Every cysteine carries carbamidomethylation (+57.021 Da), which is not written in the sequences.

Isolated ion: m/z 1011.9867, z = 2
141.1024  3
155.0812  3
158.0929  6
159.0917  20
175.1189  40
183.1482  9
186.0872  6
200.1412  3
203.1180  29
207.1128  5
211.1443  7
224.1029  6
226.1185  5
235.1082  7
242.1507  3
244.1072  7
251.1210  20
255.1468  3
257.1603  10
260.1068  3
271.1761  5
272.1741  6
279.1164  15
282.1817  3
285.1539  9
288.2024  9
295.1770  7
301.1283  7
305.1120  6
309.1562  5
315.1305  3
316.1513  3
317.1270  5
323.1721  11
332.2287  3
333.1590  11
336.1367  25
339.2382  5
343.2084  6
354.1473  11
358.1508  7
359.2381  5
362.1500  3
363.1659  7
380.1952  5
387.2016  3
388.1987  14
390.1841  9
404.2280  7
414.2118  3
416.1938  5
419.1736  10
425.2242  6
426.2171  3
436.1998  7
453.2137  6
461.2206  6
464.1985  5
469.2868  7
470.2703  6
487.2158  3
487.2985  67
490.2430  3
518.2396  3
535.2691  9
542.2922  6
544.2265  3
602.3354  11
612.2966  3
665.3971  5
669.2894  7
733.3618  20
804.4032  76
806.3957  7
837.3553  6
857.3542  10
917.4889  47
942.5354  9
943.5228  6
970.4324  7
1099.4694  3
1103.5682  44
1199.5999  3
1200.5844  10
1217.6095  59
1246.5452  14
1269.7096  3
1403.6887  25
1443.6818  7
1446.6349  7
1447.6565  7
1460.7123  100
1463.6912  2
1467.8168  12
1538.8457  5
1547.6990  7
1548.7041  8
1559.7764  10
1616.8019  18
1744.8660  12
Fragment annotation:
175.1189,y(1)
288.2024,y(2)
359.2381,y(3)
487.2985,y(4)
733.3618,y(6)
804.4032,y(7)
917.4889,y(8)
1103.5682,y(9)
1217.6095,y(10)
1403.6887,y(11)
1460.7123,y(12)
1559.7764,y(13)
1616.8019,y(14)
1744.8660,y(16)
279.1164,b(2)
336.1367,b(3)
464.1985,b(5)
158.0929,y(1)-NH3
271.1761,y(2)-NH3
469.2868,y(4)-H2O
470.2703,y(4)-NH3
1199.5999,y(10)-H2O
1200.5844,y(10)-NH3
1443.6818,y(12)-NH3
251.1210,a(2)
436.1998,a(5)
186.0872,int(GAG)
244.1072,int(GW)
260.1068,int(MGA)
285.1539,int(GAGV)
301.1283,int(WN)
315.1305,int(DQA)
317.1270,int(MGAG)
358.1508,int(GWN)
414.2118,int(NWI)
544.2265,int(GWNW)
159.0917,imm W
Suggested sequence: FMGAGVGWNWIAMDQAIR
Confidence: high
Formula: C92H135N25O23S2
Theoretical neutral mass: 2021.9604 Da
Precursor mass error: -0.8 ppm
Intensity explained: 64%
Bond coverage: 15 of 17
Protein: 3-oxoacyl-[acyl-carrier-protein] synthase 1 (SAMN04488557_3439, A0A1I7NTR8)
Position in protein: 67-84
Precursor neutral mass: 2021.959 Da

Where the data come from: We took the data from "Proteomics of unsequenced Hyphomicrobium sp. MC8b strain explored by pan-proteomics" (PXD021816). The origin of the sample is Hyphomicrobium sp. MC8b. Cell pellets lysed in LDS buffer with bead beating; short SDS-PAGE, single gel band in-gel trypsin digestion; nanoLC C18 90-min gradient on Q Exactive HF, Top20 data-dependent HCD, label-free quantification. Experimental condition: strain: MC8b; material: cells; medium: mineral minimal medium; time: exponential phase; genome: PRJEB40967. Protein digestion was performed with trypsin. The measurements were made on Q Exactive HF.